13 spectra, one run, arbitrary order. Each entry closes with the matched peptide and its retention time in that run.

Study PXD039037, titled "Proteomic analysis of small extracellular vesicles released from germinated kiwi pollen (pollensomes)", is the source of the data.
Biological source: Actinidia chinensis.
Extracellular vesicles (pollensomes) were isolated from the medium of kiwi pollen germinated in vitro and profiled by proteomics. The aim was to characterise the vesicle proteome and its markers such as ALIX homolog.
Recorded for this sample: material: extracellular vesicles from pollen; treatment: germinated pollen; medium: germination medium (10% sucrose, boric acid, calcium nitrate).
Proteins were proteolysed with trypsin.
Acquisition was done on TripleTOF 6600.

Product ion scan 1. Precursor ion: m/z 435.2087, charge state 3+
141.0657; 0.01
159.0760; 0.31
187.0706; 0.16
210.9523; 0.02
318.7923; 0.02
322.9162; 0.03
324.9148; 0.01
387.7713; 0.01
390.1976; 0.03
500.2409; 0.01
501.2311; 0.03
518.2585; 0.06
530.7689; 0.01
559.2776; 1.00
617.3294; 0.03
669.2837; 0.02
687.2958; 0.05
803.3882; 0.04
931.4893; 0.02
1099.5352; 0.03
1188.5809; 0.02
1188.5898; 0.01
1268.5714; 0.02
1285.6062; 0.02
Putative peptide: DAGEKGEVQNEK
Confidence in the match: 0.99
Peak annotations:
a2: 159.0760
b2: 187.0706
y3: 390.1976
y4-H2O: 500.2409
b5: 501.2311
y4: 518.2585
y9²⁺: 530.7689
y10²⁺: 559.2776
y5: 617.3294
b7-H2O: 669.2837
b7: 687.2958
y7: 803.3882
y8: 931.4893
y10-H2O: 1099.5352
y11: 1188.5898
Retention time: 10.0 min

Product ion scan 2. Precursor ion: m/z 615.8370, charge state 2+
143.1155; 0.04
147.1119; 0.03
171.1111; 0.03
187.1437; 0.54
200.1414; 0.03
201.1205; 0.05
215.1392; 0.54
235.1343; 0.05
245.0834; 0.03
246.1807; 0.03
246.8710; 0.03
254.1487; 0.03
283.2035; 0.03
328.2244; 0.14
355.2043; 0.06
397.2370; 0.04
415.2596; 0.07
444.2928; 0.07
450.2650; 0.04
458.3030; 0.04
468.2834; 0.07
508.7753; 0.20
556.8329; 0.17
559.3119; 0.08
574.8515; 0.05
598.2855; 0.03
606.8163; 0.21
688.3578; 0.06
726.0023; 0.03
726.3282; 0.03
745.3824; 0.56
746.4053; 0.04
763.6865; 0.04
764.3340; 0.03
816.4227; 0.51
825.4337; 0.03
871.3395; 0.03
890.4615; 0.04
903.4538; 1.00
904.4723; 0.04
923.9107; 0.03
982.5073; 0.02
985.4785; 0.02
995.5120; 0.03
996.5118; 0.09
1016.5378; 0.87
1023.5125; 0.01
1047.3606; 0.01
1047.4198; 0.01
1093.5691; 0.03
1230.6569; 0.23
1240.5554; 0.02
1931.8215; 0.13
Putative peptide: TIISAGEDAVVR
Confidence in the match: 0.99
Peak annotations:
int(AV): 171.1111
a2: 187.1437
b2: 215.1392
b3: 328.2244
b4-H2O: 397.2370
b4: 415.2596
y4: 444.2928
b5-H2O: 468.2834
y10²⁺: 508.7753
y5: 559.3119
y6: 688.3578
y7: 745.3824
y8: 816.4227
y9: 903.4538
y10: 1016.5378
Retention time: 27.4 min

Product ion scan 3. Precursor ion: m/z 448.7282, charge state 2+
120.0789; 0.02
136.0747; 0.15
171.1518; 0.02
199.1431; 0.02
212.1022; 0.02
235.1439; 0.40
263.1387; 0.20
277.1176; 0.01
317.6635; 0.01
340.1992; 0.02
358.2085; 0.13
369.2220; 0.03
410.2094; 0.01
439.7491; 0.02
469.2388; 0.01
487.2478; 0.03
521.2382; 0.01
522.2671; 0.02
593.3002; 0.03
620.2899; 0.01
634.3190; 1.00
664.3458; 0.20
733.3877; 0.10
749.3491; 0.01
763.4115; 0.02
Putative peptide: YVFEPNK
Confidence in the match: 0.99
Peak annotations:
Imm-F: 120.0789
Imm-Y: 136.0747
int(PN): 212.1022
a2: 235.1439
b2: 263.1387
int(FE): 277.1176
y5²⁺: 317.6635
y3-H2O: 340.1992
y3: 358.2085
b3: 410.2094
y4-H2O: 469.2388
y4: 487.2478
b4-H2O: 521.2382
y5: 634.3190
y6: 733.3877
Retention time: 22.8 min

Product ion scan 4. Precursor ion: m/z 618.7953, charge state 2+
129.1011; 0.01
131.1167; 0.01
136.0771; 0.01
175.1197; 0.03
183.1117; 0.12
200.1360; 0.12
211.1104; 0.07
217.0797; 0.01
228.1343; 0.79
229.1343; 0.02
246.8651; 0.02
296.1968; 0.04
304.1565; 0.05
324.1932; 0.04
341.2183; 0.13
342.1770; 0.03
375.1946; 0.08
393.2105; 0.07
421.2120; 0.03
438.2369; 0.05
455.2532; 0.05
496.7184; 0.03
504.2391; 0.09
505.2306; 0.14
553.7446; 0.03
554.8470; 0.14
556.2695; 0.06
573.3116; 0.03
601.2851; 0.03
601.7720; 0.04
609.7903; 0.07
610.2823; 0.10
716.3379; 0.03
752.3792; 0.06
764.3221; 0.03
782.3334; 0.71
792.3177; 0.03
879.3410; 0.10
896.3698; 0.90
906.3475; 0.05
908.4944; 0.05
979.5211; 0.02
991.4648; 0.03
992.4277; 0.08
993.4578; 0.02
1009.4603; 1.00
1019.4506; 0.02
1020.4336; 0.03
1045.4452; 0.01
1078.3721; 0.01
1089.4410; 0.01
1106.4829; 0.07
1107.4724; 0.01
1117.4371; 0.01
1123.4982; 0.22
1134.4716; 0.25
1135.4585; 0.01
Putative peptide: LNLNYDEAER
Confidence in the match: 0.99
Peak annotations:
Imm-Y: 136.0771
y1: 175.1197
a2: 200.1360
b2-NH3: 211.1104
b2: 228.1343
y2: 304.1565
b3-NH3: 324.1932
b3: 341.2183
int(NLN): 342.1770
y3: 375.1946
b4-NH3: 438.2369
b4: 455.2532
y8-NH3²⁺: 496.7184
y4: 504.2391
y8²⁺: 505.2306
y9-NH3²⁺: 553.7446
p-H2O²⁺: 609.7903
p-NH3²⁺: 610.2823
b6-NH3: 716.3379
y6-H2O: 764.3221
y6: 782.3334
y7-NH3: 879.3410
y7: 896.3698
y8-H2O: 991.4648
y8-NH3: 992.4277
y8: 1009.4603
b9-NH3: 1045.4452
y9-NH3: 1106.4829
y9: 1123.4982
Retention time: 25.1 min

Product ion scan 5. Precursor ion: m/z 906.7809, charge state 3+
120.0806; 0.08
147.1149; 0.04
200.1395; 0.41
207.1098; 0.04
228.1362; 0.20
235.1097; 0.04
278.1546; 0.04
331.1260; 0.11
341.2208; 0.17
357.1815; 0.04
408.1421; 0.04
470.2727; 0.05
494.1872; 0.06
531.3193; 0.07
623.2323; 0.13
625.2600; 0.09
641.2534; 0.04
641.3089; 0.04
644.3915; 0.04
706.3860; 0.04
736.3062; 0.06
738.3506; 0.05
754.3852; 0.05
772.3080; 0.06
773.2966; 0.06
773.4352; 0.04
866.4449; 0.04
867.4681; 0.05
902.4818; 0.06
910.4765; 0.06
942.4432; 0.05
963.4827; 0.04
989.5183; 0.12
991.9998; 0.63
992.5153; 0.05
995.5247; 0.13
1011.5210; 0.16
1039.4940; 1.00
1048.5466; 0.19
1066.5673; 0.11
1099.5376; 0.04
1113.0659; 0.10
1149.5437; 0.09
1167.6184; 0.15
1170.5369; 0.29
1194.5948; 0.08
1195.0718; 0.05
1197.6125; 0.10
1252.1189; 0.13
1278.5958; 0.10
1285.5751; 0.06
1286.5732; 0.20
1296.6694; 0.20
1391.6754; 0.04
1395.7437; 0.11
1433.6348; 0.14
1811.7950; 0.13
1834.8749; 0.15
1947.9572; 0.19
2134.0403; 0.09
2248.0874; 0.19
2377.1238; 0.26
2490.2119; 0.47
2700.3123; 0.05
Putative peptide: SQDYEIGDGTTGVVVMAGALLEHAER
Confidence in the match: 0.90
Peak annotations:
b3: 331.1260
y3-H2O: 357.1815
int(DYE): 408.1421
b4: 494.1872
b5: 623.2323
y5: 641.3089
b6: 736.3062
y6: 754.3852
y7: 867.4681
y19²⁺: 963.4827
y20²⁺: 991.9998
y9: 995.5247
y21²⁺: 1048.5466
y10: 1066.5673
y22²⁺: 1113.0659
y23²⁺: 1194.5948
y11: 1197.6125
y24²⁺: 1252.1189
y12: 1296.6694
y13: 1395.7437
Retention time: 43.1 min

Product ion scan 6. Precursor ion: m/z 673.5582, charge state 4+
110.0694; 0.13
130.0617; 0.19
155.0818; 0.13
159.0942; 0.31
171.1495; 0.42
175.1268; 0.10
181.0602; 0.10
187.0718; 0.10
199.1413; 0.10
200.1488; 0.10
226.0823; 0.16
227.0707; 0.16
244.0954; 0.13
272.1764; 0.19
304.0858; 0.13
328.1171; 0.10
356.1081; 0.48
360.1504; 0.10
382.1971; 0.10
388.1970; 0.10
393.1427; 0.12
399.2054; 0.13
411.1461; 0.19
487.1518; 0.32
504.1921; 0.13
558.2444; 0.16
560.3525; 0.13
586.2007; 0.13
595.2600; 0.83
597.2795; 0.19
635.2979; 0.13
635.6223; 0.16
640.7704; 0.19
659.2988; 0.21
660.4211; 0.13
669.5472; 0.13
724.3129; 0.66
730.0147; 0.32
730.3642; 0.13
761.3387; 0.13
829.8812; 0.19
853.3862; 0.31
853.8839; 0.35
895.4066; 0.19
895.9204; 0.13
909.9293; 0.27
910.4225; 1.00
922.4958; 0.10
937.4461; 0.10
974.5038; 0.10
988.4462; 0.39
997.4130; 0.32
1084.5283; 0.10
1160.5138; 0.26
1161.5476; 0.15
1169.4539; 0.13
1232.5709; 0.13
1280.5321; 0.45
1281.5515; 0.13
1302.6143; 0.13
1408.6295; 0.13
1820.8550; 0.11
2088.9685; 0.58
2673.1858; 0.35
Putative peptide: QDEMVLADMHLKPGESWEYC(+57.02)PR
Confidence in the match: 0.99
Peak annotations:
Imm-H: 110.0694
int(PG): 155.0818
Imm-W: 159.0942
int(AD): 187.0718
b2-H2O: 226.0823
b2-NH3: 227.0707
b2: 244.0954
y2: 272.1764
b3-NH3: 356.1081
b4-NH3: 487.1518
y4: 595.2600
y14³⁺: 597.2795
y15³⁺: 635.6223
y10²⁺: 640.7704
y16³⁺: 659.2988
y5: 724.3129
y18³⁺: 730.0147
y13²⁺: 829.8812
y14²⁺: 895.4066
y16²⁺: 988.4462
y7: 997.4130
y10: 1280.5321
y11: 1408.6295
y17: 2088.9685
Retention time: 33.7 min

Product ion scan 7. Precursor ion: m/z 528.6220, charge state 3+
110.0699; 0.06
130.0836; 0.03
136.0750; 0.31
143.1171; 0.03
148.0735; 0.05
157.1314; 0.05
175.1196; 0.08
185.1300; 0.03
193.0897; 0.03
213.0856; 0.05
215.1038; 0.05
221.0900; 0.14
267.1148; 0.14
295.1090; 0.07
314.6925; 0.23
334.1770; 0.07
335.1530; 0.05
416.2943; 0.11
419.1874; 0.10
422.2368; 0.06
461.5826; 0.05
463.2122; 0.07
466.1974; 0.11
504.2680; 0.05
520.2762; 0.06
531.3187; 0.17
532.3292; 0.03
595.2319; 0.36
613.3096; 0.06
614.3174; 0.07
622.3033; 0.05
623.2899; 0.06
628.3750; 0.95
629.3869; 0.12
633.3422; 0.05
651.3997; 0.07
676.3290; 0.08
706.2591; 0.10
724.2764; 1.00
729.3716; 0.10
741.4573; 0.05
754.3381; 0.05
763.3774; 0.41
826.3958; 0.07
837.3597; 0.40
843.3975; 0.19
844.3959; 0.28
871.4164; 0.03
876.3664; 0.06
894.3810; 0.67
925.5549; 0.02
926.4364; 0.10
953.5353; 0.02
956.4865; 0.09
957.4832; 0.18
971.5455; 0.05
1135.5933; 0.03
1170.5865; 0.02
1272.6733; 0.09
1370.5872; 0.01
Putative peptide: ALQHYTELPDIKR
Confidence in the match: 0.99
Peak annotations:
Imm-H: 110.0699
Imm-Y: 136.0750
a2: 157.1314
y1: 175.1196
b2: 185.1300
y5²⁺: 314.6925
y3: 416.2943
y4: 531.3187
b5: 613.3096
y5: 628.3750
y6: 741.4573
b7: 843.3975
y8-H2O: 953.5353
b8: 956.4865
y8: 971.5455
Retention time: 24.3 min

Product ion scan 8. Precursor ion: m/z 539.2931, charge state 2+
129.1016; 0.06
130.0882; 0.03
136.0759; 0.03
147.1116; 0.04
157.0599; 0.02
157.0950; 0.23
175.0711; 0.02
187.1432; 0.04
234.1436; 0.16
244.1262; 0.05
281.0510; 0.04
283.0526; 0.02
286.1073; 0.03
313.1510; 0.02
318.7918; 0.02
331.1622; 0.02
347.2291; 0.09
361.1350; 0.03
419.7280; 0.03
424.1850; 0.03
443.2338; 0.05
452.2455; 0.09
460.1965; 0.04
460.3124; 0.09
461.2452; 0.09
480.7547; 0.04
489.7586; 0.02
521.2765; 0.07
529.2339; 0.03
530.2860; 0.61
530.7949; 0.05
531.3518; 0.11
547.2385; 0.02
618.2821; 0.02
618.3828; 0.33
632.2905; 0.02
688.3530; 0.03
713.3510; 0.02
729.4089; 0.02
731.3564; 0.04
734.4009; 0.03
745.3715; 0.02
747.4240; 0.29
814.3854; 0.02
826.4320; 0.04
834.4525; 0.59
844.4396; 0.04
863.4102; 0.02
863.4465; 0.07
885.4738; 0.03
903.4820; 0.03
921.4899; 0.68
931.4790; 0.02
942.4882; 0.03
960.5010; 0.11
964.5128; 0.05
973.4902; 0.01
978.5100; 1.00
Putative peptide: VGSSESALLSK
Confidence in the match: 0.99
Peak annotations:
a2: 129.1016
y1-NH3: 130.0882
y1: 147.1116
int(SS-H2O): 157.0599
b2: 157.0950
int(SS): 175.0711
y2: 234.1436
b3: 244.1262
b4-H2O: 313.1510
b4: 331.1622
y3: 347.2291
int(GSSE): 361.1350
y9-H2O²⁺: 452.2455
b5: 460.1965
y4: 460.3124
y9²⁺: 461.2452
y10-H2O²⁺: 480.7547
y10²⁺: 489.7586
b6-H2O: 529.2339
p-H2O²⁺: 530.2860
y5: 531.3518
b6: 547.2385
b7: 618.2821
y6: 618.3828
b8-H2O: 713.3510
y7-H2O: 729.4089
b8: 731.3564
y7: 747.4240
b9-H2O: 826.4320
y8: 834.4525
b9: 844.4396
y9-H2O: 903.4820
y9: 921.4899
b10: 931.4790
y10-H2O: 960.5010
y10: 978.5100
Retention time: 22.2 min

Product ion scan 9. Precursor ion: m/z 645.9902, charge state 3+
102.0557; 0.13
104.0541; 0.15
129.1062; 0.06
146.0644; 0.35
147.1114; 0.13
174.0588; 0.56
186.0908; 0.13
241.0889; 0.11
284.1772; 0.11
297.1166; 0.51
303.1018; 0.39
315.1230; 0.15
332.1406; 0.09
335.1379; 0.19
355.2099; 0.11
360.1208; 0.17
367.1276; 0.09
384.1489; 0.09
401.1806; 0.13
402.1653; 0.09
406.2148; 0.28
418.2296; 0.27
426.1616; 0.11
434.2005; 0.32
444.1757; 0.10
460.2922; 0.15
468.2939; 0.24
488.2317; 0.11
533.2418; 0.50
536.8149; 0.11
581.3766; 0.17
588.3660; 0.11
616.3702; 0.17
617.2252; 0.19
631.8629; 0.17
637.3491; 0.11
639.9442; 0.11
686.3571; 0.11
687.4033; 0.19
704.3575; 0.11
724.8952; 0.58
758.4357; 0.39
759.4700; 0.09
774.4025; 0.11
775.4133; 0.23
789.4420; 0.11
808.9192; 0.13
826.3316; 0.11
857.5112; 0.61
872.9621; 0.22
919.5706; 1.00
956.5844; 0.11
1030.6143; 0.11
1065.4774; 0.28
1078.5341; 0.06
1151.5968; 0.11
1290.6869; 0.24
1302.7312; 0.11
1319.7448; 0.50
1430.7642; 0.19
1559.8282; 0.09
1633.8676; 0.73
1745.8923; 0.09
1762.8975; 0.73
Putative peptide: (+42.01)-MEGQEGSQQPQLILAHK
Confidence in the match: 0.99
Peak annotations:
Imm-E: 102.0557
Imm-M: 104.0541
a1: 146.0644
y1: 147.1114
b1: 174.0588
y2: 284.1772
b2: 303.1018
y3: 355.2099
b3: 360.1208
int(GSQQ): 401.1806
int(QEGS): 402.1653
int(EGQE): 444.1757
y8²⁺: 460.2922
y4: 468.2939
y5: 581.3766
b5: 617.2252
y11²⁺: 631.8629
y13²⁺: 724.8952
y15-NH3²⁺: 808.9192
y16-H2O²⁺: 872.9621
y8: 919.5706
y9-NH3: 1030.6143
y12-NH3: 1302.7312
y12: 1319.7448
y13-H2O: 1430.7642
y14-NH3: 1559.8282
y15: 1633.8676
y16-NH3: 1745.8923
y16: 1762.8975
Retention time: 29.9 min

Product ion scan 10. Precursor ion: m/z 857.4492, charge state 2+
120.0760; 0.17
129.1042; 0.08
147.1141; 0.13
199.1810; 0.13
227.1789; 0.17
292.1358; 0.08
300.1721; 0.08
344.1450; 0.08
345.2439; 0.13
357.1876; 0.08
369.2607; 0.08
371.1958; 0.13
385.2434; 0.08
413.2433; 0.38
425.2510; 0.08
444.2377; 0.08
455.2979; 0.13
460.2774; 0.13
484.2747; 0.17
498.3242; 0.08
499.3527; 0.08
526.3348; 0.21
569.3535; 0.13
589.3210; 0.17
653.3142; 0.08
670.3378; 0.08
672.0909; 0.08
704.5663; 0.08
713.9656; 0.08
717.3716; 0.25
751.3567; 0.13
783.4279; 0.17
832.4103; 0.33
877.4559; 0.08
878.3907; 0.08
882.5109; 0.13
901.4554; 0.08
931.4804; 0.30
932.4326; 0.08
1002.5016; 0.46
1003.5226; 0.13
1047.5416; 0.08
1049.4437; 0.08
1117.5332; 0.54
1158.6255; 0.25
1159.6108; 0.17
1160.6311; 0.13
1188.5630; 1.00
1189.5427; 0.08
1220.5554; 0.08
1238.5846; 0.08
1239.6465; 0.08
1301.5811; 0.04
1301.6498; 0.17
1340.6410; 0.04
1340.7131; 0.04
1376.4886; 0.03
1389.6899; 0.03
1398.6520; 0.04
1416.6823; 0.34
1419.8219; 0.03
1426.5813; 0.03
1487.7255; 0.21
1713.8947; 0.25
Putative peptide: LLADLADAVDQEDVVK
Confidence in the match: 0.99
Peak annotations:
y1-H2O: 129.1042
y1: 147.1141
a2: 199.1810
b2: 227.1789
int(EDV): 344.1450
y3: 345.2439
int(ADLA): 371.1958
a4: 385.2434
b4: 413.2433
y4: 460.2774
y5: 589.3210
y6: 717.3716
b8: 783.4279
y7: 832.4103
y8: 931.4804
y9: 1002.5016
y10: 1117.5332
y11: 1188.5630
y12: 1301.6498
y13-H2O: 1398.6520
y13: 1416.6823
y14: 1487.7255
p: 1713.8947
Retention time: 36.0 min

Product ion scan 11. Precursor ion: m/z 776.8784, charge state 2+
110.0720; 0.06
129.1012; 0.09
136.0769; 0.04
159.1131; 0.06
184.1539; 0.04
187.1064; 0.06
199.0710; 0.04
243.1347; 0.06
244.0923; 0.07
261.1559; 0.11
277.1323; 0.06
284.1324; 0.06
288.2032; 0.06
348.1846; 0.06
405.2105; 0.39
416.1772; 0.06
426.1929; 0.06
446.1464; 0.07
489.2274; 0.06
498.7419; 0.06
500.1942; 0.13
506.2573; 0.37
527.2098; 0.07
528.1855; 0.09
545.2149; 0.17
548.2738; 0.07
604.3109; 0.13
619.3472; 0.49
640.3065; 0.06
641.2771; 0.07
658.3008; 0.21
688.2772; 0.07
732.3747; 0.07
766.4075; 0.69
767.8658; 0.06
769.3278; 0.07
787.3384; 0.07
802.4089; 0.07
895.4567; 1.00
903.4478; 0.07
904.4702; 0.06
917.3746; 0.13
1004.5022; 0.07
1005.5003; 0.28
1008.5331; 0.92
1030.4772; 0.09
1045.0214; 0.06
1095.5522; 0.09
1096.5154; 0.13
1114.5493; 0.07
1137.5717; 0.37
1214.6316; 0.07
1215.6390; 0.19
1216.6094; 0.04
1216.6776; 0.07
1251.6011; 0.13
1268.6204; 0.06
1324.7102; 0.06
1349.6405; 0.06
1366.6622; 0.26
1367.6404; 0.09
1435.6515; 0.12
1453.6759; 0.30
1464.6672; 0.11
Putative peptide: VSDNELEFLTGSNK
Confidence in the match: 0.99
Peak annotations:
y1-H2O: 129.1012
a2: 159.1131
b2: 187.1064
int(EL): 243.1347
int(NE): 244.0923
y2: 261.1559
y3: 348.1846
y4: 405.2105
b4: 416.1772
y5-NH3: 489.2274
y5: 506.2573
b5-H2O: 527.2098
b5-NH3: 528.1855
b5: 545.2149
y6: 619.3472
b6-NH3: 641.2771
b6: 658.3008
y7: 766.4075
p-H2O²⁺: 767.8658
b7-H2O: 769.3278
b7: 787.3384
y8: 895.4567
b8-NH3: 917.3746
y9: 1008.5331
b9-NH3: 1030.4772
y10: 1137.5717
y11: 1251.6011
y12-NH3: 1349.6405
y12: 1366.6622
y13-H2O: 1435.6515
y13: 1453.6759
Retention time: 33.3 min

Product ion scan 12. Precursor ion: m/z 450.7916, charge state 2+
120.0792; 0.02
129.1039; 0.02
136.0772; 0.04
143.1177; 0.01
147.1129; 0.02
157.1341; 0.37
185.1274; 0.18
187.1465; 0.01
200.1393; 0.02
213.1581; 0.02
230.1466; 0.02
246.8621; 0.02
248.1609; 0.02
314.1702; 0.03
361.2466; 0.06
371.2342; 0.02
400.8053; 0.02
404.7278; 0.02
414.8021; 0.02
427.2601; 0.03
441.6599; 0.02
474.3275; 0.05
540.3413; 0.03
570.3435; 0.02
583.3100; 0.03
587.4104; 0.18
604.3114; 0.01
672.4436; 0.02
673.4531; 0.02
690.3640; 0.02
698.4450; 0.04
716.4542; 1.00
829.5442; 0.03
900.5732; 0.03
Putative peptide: AIELILTK
Confidence in the match: 0.99
Peak annotations:
y1-H2O: 129.1039
y1: 147.1129
a2: 157.1341
b2: 185.1274
y2-H2O: 230.1466
y2: 248.1609
b3: 314.1702
y3: 361.2466
b4: 427.2601
y4: 474.3275
b5: 540.3413
y5: 587.4104
y6-H2O: 698.4450
y6: 716.4542
y7: 829.5442
p: 900.5732
Retention time: 32.2 min

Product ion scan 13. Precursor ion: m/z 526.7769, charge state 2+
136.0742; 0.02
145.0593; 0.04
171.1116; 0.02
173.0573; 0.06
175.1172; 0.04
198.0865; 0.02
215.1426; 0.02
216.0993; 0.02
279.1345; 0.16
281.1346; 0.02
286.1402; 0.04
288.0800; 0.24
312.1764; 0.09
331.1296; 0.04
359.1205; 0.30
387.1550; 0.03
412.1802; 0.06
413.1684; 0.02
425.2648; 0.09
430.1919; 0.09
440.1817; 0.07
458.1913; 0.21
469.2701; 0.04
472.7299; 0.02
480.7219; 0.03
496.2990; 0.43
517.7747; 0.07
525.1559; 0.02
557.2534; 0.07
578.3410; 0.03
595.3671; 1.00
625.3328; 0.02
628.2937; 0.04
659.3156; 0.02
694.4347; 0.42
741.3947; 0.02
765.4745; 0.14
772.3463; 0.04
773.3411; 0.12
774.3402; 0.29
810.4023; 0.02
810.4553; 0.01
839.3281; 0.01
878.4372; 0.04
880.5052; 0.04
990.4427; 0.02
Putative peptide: DGDAVVALHR
Confidence in the match: 0.99
Peak annotations:
a2: 145.0593
int(AV): 171.1116
b2: 173.0573
y1: 175.1172
int(DAV): 286.1402
b3: 288.0800
y2: 312.1764
b4: 359.1205
y3: 425.2648
a5: 430.1919
b5-H2O: 440.1817
b5: 458.1913
y9²⁺: 469.2701
y4: 496.2990
p-H2O²⁺: 517.7747
b6: 557.2534
y5-NH3: 578.3410
y5: 595.3671
b7: 628.2937
y6: 694.4347
y7: 765.4745
b9: 878.4372
y8: 880.5052
Retention time: 20.5 min